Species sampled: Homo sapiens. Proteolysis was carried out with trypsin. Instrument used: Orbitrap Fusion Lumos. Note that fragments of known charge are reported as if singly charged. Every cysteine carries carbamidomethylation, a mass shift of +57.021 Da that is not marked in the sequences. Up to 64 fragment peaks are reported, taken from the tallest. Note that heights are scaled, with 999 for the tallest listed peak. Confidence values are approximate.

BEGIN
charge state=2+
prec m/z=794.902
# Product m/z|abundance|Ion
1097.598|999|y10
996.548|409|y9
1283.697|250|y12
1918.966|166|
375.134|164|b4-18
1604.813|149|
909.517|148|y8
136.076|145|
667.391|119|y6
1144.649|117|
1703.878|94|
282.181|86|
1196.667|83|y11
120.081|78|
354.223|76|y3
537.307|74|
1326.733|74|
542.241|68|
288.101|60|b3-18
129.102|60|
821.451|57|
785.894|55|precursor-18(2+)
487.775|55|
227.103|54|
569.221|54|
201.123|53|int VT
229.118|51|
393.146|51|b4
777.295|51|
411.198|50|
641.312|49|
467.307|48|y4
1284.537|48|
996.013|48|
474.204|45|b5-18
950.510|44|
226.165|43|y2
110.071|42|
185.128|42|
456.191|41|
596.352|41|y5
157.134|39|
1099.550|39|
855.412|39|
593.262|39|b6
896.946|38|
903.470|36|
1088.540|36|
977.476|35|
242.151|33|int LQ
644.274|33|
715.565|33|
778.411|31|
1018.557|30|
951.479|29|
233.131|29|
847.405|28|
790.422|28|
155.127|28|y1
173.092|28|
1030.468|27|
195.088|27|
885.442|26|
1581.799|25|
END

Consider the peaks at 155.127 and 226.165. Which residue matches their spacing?
Observed 71.038, residue mass 71.037, matched to alanine (A).

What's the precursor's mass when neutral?
Result 1587.789 Da; calc: (m/z − 1.00728) × 2.

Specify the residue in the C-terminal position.
Lysine, K.

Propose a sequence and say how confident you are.
SSMSVTSLEAELQAK[Label:13C(6)15N(2)]
ID confidence: secure, 99%

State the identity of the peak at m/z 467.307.
The peak at m/z 467.307 comes from y4, that is, the last 4 residues (LQAK), charge 1+.